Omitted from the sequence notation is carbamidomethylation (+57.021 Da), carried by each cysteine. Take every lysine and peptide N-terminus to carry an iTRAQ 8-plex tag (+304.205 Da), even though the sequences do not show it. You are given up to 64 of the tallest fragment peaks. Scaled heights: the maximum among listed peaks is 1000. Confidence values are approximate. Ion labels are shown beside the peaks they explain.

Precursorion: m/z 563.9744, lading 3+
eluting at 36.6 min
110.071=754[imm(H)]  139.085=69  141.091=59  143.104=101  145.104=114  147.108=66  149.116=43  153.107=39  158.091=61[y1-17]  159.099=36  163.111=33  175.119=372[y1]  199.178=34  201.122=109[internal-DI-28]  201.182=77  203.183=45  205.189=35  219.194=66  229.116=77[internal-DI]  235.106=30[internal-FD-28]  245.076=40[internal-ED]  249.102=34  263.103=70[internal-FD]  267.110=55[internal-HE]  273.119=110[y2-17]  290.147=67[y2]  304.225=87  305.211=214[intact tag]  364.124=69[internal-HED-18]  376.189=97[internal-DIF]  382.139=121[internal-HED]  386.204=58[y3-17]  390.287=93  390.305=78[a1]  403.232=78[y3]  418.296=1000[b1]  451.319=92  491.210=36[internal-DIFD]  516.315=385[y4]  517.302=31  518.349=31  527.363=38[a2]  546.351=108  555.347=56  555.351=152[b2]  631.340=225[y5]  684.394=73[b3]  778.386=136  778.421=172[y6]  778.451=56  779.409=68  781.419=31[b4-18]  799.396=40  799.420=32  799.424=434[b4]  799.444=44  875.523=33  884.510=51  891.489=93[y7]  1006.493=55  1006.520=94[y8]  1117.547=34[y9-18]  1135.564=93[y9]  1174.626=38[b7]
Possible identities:
  IHEDIFDIIDR [0.99]
Modifications: only the fixed ones | Chemical formula: C69[13C]7H120N19[15N]O23 | Error: -1.6 ppm | Share of listed intensity explained: 74% | Protein's organism: Felis catus | Precursor neutral mass: 1688.901 Da | Order not fixed by the main ion series: none

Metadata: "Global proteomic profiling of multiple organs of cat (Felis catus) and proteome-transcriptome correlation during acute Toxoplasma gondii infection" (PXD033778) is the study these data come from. This sample is of Felis catus origin. Peptides were produced with trypsin as the protease. Spectrometer: TripleTOF 5600.